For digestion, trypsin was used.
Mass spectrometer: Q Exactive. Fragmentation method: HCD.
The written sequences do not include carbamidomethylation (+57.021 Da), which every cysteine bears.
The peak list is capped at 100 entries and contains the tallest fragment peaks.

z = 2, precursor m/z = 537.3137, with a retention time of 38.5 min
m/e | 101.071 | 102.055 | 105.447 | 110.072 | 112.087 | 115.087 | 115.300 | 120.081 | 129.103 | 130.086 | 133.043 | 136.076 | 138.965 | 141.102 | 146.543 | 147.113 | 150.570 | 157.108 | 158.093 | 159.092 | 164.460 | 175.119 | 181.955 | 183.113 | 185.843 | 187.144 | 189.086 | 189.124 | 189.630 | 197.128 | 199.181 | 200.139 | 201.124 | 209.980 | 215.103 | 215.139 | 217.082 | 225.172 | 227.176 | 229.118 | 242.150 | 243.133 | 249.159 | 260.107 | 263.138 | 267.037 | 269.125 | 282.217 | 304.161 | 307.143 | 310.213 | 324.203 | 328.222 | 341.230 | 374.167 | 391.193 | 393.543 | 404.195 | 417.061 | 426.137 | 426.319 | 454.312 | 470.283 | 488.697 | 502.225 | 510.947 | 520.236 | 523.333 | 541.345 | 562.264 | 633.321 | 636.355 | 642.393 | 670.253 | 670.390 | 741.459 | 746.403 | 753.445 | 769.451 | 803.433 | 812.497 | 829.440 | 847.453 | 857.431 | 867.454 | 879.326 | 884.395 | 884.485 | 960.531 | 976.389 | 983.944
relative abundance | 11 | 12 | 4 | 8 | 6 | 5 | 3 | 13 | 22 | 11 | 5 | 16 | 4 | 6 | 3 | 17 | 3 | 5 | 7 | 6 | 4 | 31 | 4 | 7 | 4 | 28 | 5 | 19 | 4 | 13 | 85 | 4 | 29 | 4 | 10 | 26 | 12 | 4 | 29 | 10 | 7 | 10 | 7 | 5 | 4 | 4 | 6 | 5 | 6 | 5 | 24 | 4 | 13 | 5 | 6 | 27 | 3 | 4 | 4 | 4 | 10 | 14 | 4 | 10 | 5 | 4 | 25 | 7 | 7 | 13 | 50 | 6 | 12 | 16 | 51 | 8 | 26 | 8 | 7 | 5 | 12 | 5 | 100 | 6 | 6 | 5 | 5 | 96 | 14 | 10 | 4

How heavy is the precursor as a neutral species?
Neutral mass: 1072.613 Da; formula: (m/z − 1.00728) × 2.

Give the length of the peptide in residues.
9 amino acid residues.

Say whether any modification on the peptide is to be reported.
No modifications to list.

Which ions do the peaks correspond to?
| m/z | ion |
|---|---|
| 175.119 | y1 |
| 304.161 | y2 |
| 391.193 | y3 |
| 520.236 | y4 |
| 633.321 | y5 |
| 746.403 | y6 |
| 847.453 | y7 |
| 960.531 | y8 |
| 227.176 | b2 |
| 328.222 | b3 |
| 157.108 | y1-H2O |
| 158.093 | y1-NH3 |
| 374.167 | y3-NH3 |
| 502.225 | y4-H2O |
| 829.440 | y7-H2O |
| 310.213 | b3-H2O |
| 199.181 | a2 |
| 102.055 | imm. E |
| 112.087 | imm. R-NH3 |

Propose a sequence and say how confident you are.
ILTLLESER (prob. 99%)

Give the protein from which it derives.
Small ribosomal subunit protein eS28 (BOX15_Mlig002195g1, A0A267FGU5), residues 57 to 65; it is shared, with other genes numbering 2.

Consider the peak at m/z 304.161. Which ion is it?
Assignment for m/z 304.161: y2, i.e. the last 2 residues (ER), charge 1+.

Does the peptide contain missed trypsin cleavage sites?
Missed sites: 0.